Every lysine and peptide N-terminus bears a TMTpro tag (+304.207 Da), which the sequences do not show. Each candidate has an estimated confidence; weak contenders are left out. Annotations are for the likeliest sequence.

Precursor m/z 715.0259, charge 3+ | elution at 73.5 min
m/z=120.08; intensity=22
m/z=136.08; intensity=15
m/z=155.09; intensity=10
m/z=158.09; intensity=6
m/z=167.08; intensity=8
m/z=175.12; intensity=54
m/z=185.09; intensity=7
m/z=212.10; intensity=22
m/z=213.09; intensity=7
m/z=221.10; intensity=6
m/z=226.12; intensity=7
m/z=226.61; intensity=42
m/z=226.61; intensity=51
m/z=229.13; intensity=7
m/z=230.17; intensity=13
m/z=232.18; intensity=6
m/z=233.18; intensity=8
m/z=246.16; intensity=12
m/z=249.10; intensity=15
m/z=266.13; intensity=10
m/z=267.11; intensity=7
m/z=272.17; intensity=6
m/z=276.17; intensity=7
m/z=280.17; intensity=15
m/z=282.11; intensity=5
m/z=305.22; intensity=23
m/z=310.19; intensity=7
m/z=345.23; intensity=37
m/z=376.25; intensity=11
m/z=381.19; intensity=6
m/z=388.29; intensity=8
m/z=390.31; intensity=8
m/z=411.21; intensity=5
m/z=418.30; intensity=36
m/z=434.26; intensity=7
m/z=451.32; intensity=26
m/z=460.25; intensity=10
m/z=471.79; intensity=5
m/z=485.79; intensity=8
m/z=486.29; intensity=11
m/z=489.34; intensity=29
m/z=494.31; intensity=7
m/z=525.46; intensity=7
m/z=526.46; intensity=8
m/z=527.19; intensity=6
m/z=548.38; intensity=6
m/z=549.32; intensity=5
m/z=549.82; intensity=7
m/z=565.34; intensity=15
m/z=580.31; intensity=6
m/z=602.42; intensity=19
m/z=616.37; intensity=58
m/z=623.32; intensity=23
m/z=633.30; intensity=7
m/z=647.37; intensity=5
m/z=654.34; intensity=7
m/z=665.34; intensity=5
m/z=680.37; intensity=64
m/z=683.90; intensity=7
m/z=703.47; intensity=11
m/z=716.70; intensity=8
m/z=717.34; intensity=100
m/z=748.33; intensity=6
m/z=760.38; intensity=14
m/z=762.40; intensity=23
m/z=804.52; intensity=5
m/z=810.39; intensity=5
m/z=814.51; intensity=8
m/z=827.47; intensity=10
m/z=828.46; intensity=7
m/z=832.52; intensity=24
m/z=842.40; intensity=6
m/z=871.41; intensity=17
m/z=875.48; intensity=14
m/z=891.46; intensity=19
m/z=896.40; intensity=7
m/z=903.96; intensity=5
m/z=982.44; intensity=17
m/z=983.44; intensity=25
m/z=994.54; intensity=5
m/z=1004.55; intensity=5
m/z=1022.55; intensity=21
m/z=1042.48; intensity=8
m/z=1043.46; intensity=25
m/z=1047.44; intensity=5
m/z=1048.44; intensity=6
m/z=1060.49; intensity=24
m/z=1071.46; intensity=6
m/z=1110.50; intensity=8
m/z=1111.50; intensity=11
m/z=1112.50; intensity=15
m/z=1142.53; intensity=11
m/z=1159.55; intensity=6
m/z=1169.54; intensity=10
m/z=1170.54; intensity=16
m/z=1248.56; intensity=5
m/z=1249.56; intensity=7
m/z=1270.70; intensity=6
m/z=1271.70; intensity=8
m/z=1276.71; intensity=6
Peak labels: 175.12 y1; 276.17 y2; 376.25 b1; 489.34 b2; 602.42 b3; 703.47 b4; 832.52 b5; 549.32 b7++; 158.09 y1-NH3; 748.33 y6-CH4SO; 982.44 y8-CH4SO; 1110.50 y9-CH4SO; 814.51 b5-H2O; 804.52 a5; 120.08 imm F; 305.22 cleaved tag; 549.82 b7++ isotope
Candidate sequences:
  ALITEHQSFM[Oxidation]EEMTR (confidence 60%)
  ALITEHQSFMEEM[Oxidation]TR (confidence 30%)
These differ only in where the modification sits.
From protein: Microtubule-actin cross-linking factor 1, isoforms 6/7 (Macf1, Q69ZZ9)
Location: 2835-2849
Taxon: Mus musculus
Observed mass: 2142.056 Da

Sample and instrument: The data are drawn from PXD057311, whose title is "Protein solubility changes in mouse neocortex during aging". Sample organism: Mus musculus. Sample conditions: run type: fraction series; material: neocortex; fraction: basic pH fraction 64. The peptides come from proteins digested with trypsin. MS instrument: Orbitrap Exploris 480 | fragmentation: HCD.